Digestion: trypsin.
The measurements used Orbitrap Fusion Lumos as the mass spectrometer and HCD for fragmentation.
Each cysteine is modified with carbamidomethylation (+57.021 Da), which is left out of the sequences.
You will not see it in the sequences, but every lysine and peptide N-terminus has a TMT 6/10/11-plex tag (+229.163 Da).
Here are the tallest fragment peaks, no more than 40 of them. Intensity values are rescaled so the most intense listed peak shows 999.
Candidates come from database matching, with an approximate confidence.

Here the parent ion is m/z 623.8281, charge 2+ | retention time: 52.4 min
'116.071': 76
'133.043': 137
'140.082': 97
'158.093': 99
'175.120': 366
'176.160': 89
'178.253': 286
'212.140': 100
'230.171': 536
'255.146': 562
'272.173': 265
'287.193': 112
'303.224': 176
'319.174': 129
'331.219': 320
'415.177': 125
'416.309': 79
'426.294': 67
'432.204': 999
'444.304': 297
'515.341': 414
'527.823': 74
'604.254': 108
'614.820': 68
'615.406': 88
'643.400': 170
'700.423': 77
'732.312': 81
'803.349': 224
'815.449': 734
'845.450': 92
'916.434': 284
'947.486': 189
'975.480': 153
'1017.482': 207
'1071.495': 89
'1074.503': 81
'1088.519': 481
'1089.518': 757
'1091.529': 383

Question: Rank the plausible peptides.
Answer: TLAQGDCPR
How sure: 99%

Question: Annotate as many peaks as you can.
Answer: imm C(cam) 133.04, y1-NH3 158.09, y1 175.12, cleaved tag 230.17, y2-NH3 255.15, y2 272.17, a1 303.22, b1 331.22, y3-NH3 415.18, a2 416.31, b2-H2O 426.29, y3 432.20, b2 444.30, b3 515.34, y5 604.25, precursor-H2O++ 614.82, a4 615.41, b4 643.40, b5 700.42, y6 732.31, y7 803.35, b6 815.45, y8 916.43, a7 947.49, b7 975.48

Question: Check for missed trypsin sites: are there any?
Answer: There are none.